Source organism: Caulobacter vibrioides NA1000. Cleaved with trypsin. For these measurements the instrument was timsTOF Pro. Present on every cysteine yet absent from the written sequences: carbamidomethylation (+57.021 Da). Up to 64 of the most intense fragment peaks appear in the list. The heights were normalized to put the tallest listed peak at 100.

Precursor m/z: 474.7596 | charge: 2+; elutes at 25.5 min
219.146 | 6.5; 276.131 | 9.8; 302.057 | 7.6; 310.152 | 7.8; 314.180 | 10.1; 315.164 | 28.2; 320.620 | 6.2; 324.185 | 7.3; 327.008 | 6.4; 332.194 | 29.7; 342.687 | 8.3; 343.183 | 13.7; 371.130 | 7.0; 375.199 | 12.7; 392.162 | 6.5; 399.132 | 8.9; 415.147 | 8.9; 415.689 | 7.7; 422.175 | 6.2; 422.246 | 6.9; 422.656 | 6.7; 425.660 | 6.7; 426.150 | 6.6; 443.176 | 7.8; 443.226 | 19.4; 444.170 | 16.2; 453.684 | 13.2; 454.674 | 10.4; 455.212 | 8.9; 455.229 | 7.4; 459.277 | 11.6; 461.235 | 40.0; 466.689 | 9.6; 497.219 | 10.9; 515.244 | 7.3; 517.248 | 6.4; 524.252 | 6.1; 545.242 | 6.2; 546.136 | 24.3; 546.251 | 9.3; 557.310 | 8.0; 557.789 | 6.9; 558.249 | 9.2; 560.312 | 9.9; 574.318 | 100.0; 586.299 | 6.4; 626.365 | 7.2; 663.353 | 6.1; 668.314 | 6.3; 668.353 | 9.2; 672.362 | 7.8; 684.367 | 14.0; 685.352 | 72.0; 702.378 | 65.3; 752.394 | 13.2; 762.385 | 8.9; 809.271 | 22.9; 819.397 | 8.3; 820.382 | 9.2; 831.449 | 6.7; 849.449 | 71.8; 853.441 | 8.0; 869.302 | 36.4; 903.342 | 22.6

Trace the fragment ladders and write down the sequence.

For precursor m/z 474.7596 and charge 2+: neutral mass 947.505 Da.

y series (read from the C-terminus; start 19.018, water plus a proton):
y ion 332.194: +313.176 = a stretch of undetermined residues
y ion 461.235: +129.041 = E
y ion 574.318: +113.083 = L/I
y ion 702.378: +128.060 = Q
y ion 849.449: +147.071 = F
From the final y ion to the full peptide (MH+): 99.06 = V

The steps fix VFQLE[313.176], where a mass stands for residues that they leave open. I and L are not distinguished.

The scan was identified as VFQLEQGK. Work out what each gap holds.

Gap 313.176 -> QGK (313.175)
Whole peptide: calculated 947.508 Da, measured 947.505.

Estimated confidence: 0.99
Annotated peaks: {"y3": 332.194, "y4": 461.235, "y5": 574.318, "y6": 702.378, "y7": 849.449, "b3": 375.199, "y3-H2O": 314.180, "y3-NH3": 315.164, "y4-H2O": 443.226, "y6-H2O": 684.367, "y6-NH3": 685.352, "y6-H2O++": 342.687, "y6-NH3++": 343.183, "y7-H2O": 831.449, "a2": 219.146}